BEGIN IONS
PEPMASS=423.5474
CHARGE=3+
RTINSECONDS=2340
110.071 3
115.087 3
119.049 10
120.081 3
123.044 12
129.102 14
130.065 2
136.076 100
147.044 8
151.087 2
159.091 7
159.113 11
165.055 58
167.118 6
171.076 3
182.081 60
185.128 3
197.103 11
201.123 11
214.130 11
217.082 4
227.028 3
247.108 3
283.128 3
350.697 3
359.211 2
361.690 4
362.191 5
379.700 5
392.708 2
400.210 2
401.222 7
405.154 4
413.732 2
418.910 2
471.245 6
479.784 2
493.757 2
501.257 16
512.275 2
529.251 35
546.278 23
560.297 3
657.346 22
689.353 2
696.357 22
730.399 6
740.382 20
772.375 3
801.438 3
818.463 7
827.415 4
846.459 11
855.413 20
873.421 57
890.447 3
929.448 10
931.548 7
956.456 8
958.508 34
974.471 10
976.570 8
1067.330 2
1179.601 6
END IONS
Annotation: 182.081 is y(1)+ +Y; 283.128 is y(2)+ +T; 740.382 is y(6)+; 214.130 is b(2)+ +GR; 400.210 is b(3)+ +W; 529.251 is b(4)+ +E; 657.346 is b(5)+ +K; 379.700 is b(6)++ +T; 873.421 is b(7)+ +D; 493.757 is b(8)++ +L; 361.690 is y(6)-H2O++; 197.103 is b(2)-NH3+; 855.413 is b(7)-H2O+; 501.257 is a(4)+; 217.082 is int. TD; 136.076 is immonium Y; 159.091 is immonium W
Sequences that fit:
1. GRWEKTDLTY - 0.99
Mods: none; Chemical formula: C57H85N15O18; Calculated mass: 1267.6197 Da; Mass error: +0.5 ppm; Intensity explained: 51%; Bonds covered: 8 of 9; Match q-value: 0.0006; Protein match: Stromelysin-3 (MMP11, P24347); Location: 103-112

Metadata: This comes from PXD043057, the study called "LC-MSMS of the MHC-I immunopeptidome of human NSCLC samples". Organism: Homo sapiens. Sample details: material: lung tumor tissue; clinical group: non-small cell lung carcinoma; extract: MHC class I immunoprecipitation (W6/32), eluted peptides. These peptides were analyzed without prior protease digestion. Measured on orbitrap.